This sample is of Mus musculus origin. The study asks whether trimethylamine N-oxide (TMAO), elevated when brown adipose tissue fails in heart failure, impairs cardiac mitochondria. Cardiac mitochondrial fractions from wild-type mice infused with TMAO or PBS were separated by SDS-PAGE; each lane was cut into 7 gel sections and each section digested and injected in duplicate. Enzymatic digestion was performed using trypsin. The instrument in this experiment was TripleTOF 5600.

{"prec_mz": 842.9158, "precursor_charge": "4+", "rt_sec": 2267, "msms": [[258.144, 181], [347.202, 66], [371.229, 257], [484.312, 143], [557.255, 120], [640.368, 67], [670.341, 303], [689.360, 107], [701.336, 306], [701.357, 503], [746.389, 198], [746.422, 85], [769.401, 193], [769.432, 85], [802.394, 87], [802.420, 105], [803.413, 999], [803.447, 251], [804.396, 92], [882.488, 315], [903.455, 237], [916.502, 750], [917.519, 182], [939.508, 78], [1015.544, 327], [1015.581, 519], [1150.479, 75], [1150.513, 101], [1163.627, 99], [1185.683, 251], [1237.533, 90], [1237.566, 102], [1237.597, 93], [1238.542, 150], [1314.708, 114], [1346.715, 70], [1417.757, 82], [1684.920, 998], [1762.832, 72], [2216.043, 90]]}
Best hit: SAVLISSKPGC(cam)FVAGADINMLSSC(cam)TTPQEATR (0.90)
Chemical formula: C141H234N40O49S3 | Theoretical neutral mass: 3367.6210 Da | Matched intensity: 22% | Bond coverage: 11 of 31 | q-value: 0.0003 | Organism: Mus musculus | Precursor neutral mass: 3367.634 Da
Fragment annotation: [(347.202, "y(3)"), (701.357, "y(6)"), (802.394, "y(7)"), (903.455, "y(8)"), (1150.513, "y(10)"), (1237.533, "y(11)"), (258.144, "b(3)"), (371.229, "b(4)"), (484.312, "b(5)"), (1346.715, "b(13)"), (1417.757, "b(14)"), (640.368, "b(7)-H2O"), (769.432, "b(8)-NH3")]